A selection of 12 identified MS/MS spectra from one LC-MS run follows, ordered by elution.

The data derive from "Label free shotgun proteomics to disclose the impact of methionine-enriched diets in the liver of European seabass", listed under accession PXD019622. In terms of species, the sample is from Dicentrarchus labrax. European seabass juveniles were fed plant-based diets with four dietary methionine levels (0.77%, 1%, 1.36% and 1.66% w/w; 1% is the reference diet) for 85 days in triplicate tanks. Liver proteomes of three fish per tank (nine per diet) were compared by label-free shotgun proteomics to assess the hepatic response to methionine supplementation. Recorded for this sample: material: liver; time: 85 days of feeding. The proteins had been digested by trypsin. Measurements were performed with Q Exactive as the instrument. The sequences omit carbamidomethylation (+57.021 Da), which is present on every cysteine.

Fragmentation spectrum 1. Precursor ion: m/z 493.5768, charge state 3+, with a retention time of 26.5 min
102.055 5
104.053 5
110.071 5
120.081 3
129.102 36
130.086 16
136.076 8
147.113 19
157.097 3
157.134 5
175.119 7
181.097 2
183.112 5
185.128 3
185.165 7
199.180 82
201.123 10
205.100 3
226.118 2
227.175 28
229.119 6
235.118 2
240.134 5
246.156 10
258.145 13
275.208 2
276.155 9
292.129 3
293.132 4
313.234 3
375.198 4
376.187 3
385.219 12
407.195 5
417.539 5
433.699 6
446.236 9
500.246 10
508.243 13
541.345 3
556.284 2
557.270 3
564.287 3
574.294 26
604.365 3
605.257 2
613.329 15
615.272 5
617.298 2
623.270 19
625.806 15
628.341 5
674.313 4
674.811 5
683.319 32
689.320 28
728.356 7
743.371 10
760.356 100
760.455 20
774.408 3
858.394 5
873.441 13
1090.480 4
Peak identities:
ion	m/z
y1+	147.113
y2+	276.155
y3+	407.195
y4+	508.243
y5+	623.270
y6++	376.187
y7++	433.699
y10++	625.806
y10+++	417.539
y11++	683.319
b2+	229.119
b5+	613.329
b6+	728.356
y1-H2O+	129.102
y1-NH3+	130.086
y2-H2O+	258.145
y5-H2O+	605.257
y10-NH3++	617.298
y11-H2O++	674.313
y11-NH3++	674.811
a2+	201.123
DLR internal	385.219
DLRD internal	500.246
Imm-E	102.055
Imm-M	104.053
Candidate peptides:
* LDLRDDKDTMEK | confident, 98%
Backbone bonds with an ion: 9 of 11
Apparently also in the isolation window: LLADQAEAR/2 at m/z 493.77, with y1+ 175.119, b2+ 227.175, y2+ 246.156, y3+ 375.198, y4+ 446.236, y5+ 574.294, y6+ 689.320, y7+ 760.356, y8+ 873.441

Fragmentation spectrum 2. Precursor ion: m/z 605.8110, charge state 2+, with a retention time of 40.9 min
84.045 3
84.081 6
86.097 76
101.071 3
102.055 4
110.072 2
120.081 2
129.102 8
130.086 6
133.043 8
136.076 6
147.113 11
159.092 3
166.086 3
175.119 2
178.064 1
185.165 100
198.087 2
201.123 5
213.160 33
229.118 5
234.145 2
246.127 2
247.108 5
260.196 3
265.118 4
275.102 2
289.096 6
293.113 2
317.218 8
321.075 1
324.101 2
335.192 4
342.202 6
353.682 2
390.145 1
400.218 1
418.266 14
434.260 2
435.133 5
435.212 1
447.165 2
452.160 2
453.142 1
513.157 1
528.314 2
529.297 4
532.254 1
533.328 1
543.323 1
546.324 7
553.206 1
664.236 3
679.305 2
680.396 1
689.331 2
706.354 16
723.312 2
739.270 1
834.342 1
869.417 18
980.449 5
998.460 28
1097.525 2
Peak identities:
ion	m/z
y1+	147.113
y2+	260.196
y3+	317.218
y4+	418.266
y5+	546.324
y6+	706.354
y6++	353.682
y7+	869.417
y7++	435.212
y8+	998.460
y9+	1097.525
b2+	213.160
b3+	342.202
y1-H2O+	129.102
y1-NH3+	130.086
y5-H2O+	528.314
y5-NH3+	529.297
y6-NH3+	689.331
y8-H2O+	980.449
a2+	185.165
VE-CO internal	201.123
VE internal	229.118
EY-CO internal	265.118
EY-H2O internal	275.102
CQ internal	289.096
EY internal	293.113
YC internal	324.101
CQT internal	390.145
QTGI internal	400.218
EYC-H2O internal	435.133
CQTG internal	447.165
YCQ internal	452.160
EYC internal	453.142
YCQT internal	553.206
Imm-E-H2O	84.045
Imm-K-NH3	84.081
Imm-L/I	86.097
Imm-Q	101.071
Imm-E	102.055
Imm-C(cam)	133.043
Imm-Y	136.076
Candidate peptides:
* LVEYCQTGIK | confident, 99%
Backbone bonds with an ion: 9 of 9

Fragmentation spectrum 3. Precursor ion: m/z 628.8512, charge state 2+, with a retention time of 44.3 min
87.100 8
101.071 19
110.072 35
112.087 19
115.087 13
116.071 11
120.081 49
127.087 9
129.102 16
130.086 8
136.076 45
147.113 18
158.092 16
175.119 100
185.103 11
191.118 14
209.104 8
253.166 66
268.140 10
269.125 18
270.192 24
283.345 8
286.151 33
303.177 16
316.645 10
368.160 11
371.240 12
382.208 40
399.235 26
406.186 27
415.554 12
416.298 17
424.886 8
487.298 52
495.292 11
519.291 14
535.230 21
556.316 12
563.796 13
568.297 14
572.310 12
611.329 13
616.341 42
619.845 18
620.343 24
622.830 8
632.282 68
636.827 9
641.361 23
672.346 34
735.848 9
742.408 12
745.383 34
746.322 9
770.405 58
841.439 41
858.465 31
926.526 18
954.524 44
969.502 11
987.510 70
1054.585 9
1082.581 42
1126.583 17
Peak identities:
ion	m/z
y1+	175.119
y2+	303.177
y4+	487.298
y5+	616.341
y6+	745.383
y7+	858.465
y8+	987.510
y9++	572.310
b2+	270.192
b3+	399.235
b5+	641.361
b6+	770.405
b7+	841.439
b8+	954.524
b9+	1082.581
y1-NH3+	158.092
y2-NH3+	286.151
y8-H2O+	969.502
y9-NH3+	1126.583
y9-NH3++	563.796
b2-NH3+	253.166
b3-NH3+	382.208
b4-NH3+	495.292
a3+	371.240
a6+	742.408
a8+	926.526
a9+	1054.585
prec-H2O++	619.845
prec-NH3++	620.343
Imm-Q	101.071
Imm-R-NH3	112.087
Candidate peptides:
* IRELEEALQR | confident, 99%
Backbone bonds with an ion: 9 of 9

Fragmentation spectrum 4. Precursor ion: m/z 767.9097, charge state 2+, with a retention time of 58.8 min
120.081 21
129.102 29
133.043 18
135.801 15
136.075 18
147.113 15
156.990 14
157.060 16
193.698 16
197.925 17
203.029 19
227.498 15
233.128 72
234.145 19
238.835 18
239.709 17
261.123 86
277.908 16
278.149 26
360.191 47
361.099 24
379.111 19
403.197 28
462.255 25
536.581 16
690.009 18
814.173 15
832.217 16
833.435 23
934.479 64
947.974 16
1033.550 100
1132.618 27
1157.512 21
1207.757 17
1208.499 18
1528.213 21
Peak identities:
ion	m/z
y1+	147.113
y8+	833.435
y9+	934.479
y10+	1033.550
y11+	1132.618
b4+	403.197
y1-H2O+	129.102
PYV internal	360.191
Imm-Y	136.075
Candidate peptides:
* AAPYVVTGSVDQTVK | probable, 90%
Backbone bonds with an ion: 5 of 14

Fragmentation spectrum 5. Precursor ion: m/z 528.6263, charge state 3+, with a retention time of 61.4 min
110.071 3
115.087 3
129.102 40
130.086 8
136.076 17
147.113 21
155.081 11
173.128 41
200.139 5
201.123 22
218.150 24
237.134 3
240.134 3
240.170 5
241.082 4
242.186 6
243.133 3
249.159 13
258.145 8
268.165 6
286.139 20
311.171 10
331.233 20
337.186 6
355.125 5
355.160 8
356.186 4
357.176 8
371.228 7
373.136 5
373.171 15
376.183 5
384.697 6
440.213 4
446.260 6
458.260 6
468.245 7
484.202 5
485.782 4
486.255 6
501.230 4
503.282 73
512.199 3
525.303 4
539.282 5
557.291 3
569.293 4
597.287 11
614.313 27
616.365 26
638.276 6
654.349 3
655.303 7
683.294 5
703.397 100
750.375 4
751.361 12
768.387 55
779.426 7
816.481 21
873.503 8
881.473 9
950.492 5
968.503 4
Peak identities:
ion	m/z
y1+	147.113
y2+	218.150
y3+	331.233
y4+	446.260
y5+	503.282
y6+	616.365
y7+	703.397
y8+	816.481
y9+	873.503
y10++	485.782
b2+	242.186
b3+	371.228
b5+	614.313
b6++	356.186
b7+	768.387
b7++	384.697
b8+	881.473
b9+	968.503
y1-H2O+	129.102
y1-NH3+	130.086
y2-H2O+	200.139
y2-NH3+	201.123
y5-NH3+	486.255
b5-NH3+	597.287
b7-H2O+	750.375
b7-NH3+	751.361
b7-NH3++	376.183
b9-H2O+	950.492
PG internal	155.081
KE-H2O internal	240.134
KE internal	258.145
PGI internal	268.165
IGD internal	286.139
EEN-H2O internal	355.125
GDIA internal	357.176
EEN internal	373.136
SIGD internal	373.171
KEEN internal	501.230
PGISIG internal	525.303
Candidate peptides:
* IKEENPGISIGDIAK | confident, 99%
Backbone bonds with an ion: 12 of 14

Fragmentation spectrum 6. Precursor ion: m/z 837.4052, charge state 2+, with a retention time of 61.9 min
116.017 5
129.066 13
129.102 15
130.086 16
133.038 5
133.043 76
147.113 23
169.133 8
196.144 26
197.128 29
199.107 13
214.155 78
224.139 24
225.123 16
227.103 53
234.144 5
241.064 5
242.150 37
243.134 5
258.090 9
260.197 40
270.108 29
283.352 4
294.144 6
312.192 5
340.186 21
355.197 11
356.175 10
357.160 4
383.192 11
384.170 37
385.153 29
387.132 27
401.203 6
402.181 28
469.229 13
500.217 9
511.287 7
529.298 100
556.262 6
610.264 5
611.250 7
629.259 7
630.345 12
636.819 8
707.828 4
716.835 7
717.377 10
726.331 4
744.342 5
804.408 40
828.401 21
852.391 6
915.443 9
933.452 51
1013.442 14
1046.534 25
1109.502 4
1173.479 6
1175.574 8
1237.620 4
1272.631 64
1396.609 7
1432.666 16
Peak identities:
ion	m/z
y1+	147.113
y2+	260.197
y5+	529.298
y6+	630.345
y7+	717.377
y8+	804.408
y9+	933.452
y10+	1046.534
y11+	1175.574
y12+	1272.631
y12++	636.819
y13+	1432.666
y13++	716.835
b2+	242.150
b3+	402.181
y1-H2O+	129.102
y1-NH3+	130.086
y5-H2O+	511.287
y9-H2O+	915.443
y13-H2O++	707.828
b2-H2O+	224.139
b2-NH3+	225.123
b3-H2O+	384.170
b3-NH3+	385.153
b5-H2O+	610.264
b5-NH3+	611.250
b7-H2O+	852.391
b13-H2O+	1396.609
a2+	214.155
prec-H2O++	828.401
TP internal	199.107
PE internal	227.103
EI internal	243.134
CP internal	258.090
PGD internal	270.108
PEI internal	340.186
PGDI internal	383.192
CPE internal	387.132
PEIE internal	469.229
ICPE internal	500.217
PEIES internal	556.262
Imm-C(cam)	133.043
Candidate peptides:
* QICPEIESSTPGDIK | confident, 99%
Backbone bonds with an ion: 11 of 14

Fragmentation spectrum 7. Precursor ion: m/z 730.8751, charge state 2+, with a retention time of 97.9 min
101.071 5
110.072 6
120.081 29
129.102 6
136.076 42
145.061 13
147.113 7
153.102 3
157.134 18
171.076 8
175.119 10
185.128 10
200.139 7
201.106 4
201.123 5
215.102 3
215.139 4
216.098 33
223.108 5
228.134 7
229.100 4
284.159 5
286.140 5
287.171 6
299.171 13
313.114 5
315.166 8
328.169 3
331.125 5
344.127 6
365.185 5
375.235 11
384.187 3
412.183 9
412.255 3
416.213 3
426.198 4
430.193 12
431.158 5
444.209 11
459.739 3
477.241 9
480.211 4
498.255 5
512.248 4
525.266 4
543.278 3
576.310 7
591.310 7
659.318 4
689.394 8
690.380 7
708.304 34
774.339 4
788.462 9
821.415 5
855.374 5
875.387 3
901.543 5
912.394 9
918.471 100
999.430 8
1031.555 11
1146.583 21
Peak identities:
ion	m/z
y1+	175.119
y3+	375.235
y5+	591.310
y6+	690.380
y7+	821.415
y8+	918.471
y8++	459.739
y9+	1031.555
y10+	1146.583
b2+	145.061
b3+	216.098
b4+	315.166
b5+	430.193
b6+	543.278
b5-H2O+	412.183
b6-H2O+	525.266
a4+	287.171
PM-CO internal	201.106
VT internal	201.123
VD internal	215.102
GAV internal	228.134
PM internal	229.100
AVD internal	286.140
PMV internal	328.169
Candidate peptides:
* SGAVDLPMVTDSIR | confident, 99%
Backbone bonds with an ion: 10 of 13

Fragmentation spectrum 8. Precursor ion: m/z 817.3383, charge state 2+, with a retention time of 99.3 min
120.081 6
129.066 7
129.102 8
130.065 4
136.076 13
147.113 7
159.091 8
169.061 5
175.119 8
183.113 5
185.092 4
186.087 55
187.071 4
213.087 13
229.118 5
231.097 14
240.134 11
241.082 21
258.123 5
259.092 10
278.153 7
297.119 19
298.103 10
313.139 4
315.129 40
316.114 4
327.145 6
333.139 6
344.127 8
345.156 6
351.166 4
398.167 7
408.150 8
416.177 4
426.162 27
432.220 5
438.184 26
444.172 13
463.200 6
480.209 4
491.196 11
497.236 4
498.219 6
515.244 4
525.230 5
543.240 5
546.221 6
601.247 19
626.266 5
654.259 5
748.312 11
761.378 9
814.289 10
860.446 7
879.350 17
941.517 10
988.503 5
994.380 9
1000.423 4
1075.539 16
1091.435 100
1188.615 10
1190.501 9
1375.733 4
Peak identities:
ion	m/z
y1+	147.113
y2+	278.153
y3+	438.184
y4+	601.247
y5+	748.312
y6+	879.350
y7+	994.380
y8+	1091.435
y8++	546.221
y9+	1190.501
b2+	259.092
b3+	316.114
b4+	444.172
b5+	543.240
y1-H2O+	129.102
b2-H2O+	241.082
b3-H2O+	298.103
b4-H2O+	426.162
b5-H2O+	525.230
a2+	231.097
a4+	416.177
a5+	515.244
EG-H2O internal	169.061
PD-CO internal	185.092
GQ internal	186.087
EG internal	187.071
PD internal	213.087
EGQ-H2O internal	297.119
EGQ internal	315.129
PDM internal	344.127
PDMF internal	491.196
PDMFY internal	654.259
PDMFYC internal	814.289
Imm-F	120.081
Imm-Y	136.076
Candidate peptides:
* EEGQVPDMFYCMK | confident, 99%
Backbone bonds with an ion: 11 of 12

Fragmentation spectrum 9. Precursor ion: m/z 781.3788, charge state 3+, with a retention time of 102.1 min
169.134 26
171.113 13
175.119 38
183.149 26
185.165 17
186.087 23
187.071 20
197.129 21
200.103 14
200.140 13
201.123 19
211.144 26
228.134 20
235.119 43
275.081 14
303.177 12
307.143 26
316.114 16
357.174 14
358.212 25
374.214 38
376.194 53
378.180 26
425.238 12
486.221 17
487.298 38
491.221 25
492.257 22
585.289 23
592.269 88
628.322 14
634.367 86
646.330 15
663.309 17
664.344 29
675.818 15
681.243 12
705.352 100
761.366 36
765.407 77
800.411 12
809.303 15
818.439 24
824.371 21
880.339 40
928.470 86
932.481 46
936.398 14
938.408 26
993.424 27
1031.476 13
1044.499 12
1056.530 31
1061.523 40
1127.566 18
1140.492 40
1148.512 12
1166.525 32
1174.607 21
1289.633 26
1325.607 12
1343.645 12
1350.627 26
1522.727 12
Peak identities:
ion	m/z
y1+	175.119
y2+	303.177
y3+	374.214
y4+	487.298
y5+	634.367
y6+	765.407
y7+	928.470
y8+	1056.530
y9+	1127.566
y11+	1343.645
b2+	171.113
b3+	228.134
b4+	357.174
b5+	486.221
b6+	585.289
a3+	200.140
GEE internal	316.114
Candidate peptides:
* AVGEEVTQGQTDAQYMFLAQR | probable, 90%
Backbone bonds with an ion: 15 of 20

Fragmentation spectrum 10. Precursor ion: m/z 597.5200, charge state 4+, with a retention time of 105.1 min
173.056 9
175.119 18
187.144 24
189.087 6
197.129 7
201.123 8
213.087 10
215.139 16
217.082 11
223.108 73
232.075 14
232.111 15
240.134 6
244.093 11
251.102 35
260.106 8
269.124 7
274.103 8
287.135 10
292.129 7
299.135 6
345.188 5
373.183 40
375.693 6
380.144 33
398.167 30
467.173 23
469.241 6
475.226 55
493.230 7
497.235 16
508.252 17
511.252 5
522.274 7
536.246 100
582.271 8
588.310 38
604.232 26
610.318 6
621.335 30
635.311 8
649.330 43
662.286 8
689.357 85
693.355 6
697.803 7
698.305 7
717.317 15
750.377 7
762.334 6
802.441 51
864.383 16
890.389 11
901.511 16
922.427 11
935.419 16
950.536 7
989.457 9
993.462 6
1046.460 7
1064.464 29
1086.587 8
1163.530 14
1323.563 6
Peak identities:
ion	m/z
y3+	467.173
y4+	604.232
y5+	717.317
y6+	864.383
y7+	935.419
y8+	1064.464
y9+	1163.530
y9++	582.271
y10+	1323.563
y10++	662.286
y11++	697.803
b3+	373.183
b4+	536.246
b5+	649.330
b6+	750.377
b6++	375.693
b8+	922.427
b9+	993.462
b9++	497.235
y8-H2O+	1046.460
a3+	345.188
a4+	508.252
a5+	621.335
DGA internal	244.093
TDG internal	274.103
SEY internal	380.144
SEYI internal	493.230
y11++ 13C	698.305
Candidate peptides:
* RSEYITDGAACVEAFLHCCK | confident, 99%
Backbone bonds with an ion: 14 of 19

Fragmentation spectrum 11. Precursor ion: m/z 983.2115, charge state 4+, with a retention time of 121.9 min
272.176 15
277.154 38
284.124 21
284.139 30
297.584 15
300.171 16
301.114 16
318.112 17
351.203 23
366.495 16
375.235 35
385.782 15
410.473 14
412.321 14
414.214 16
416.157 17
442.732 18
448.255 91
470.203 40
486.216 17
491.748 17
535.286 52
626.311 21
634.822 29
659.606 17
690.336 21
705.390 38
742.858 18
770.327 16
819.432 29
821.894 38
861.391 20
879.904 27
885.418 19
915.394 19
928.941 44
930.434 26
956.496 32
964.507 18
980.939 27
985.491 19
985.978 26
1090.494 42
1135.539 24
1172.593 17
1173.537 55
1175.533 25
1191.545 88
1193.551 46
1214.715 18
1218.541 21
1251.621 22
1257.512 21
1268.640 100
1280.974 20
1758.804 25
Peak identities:
ion	m/z
y3+	351.203
y4+	448.255
y5+	535.286
y7+	705.390
y8+	819.432
y9+	956.496
y12+	1268.640
y12++	634.822
y14++	742.858
y16++	821.894
y18++	928.941
y19++	985.491
y21++	1135.539
b2+	277.154
b9+	1090.494
b10+	1191.545
b16++	980.939
y12-NH3+	1251.621
y12-NH3++	626.311
y13-H2O++	690.336
b10-H2O+	1173.537
WL-CO internal	272.176
PW internal	284.139
WL internal	300.171
ADN internal	301.114
NWL internal	414.214
DNW internal	416.157
PWAD internal	470.203
PWADNW internal	770.327
Candidate peptides:
* YLTLTHSCNTPWADNWLVDTGSEPSQHNGLSPFGK | probable, 90%
Backbone bonds with an ion: 15 of 34

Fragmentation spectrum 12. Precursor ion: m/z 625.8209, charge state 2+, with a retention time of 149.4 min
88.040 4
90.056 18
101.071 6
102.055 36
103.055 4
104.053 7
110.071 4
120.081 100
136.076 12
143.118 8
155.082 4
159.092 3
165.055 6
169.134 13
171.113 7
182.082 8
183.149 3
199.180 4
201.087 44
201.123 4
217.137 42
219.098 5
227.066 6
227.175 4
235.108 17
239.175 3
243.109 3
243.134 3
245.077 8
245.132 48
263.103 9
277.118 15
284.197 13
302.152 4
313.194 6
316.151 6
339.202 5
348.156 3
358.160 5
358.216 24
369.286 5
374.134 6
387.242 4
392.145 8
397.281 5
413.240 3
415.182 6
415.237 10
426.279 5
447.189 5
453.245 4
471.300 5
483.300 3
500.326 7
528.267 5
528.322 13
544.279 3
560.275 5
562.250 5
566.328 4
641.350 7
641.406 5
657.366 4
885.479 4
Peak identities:
ion	m/z
y1+	90.056
y2+	219.098
b2+	245.132
b3+	358.216
b4+	471.300
b5+	528.322
b6+	641.406
b8+	885.479
y2-H2O+	201.087
y3-H2O+	348.156
a2+	217.137
a5+	500.326
LG-CO internal	143.118
LG internal	171.113
LL-CO internal	199.180
ED-H2O internal	227.066
LL internal	227.175
DF-CO internal	235.108
LE internal	243.134
ED internal	245.077
DF internal	263.103
FE internal	277.118
LLG internal	284.197
LED internal	358.160
EDF-H2O internal	374.134
EDF internal	392.145
LLGL internal	397.281
LGLE internal	413.240
GLED internal	415.182
MLLG internal	415.237
Imm-D	88.040
Imm-E	102.055
Imm-M	104.053
Imm-F	120.081
Candidate peptides:
* IMLLGLEDFEA | confident, 99%
Backbone bonds with an ion: 8 of 10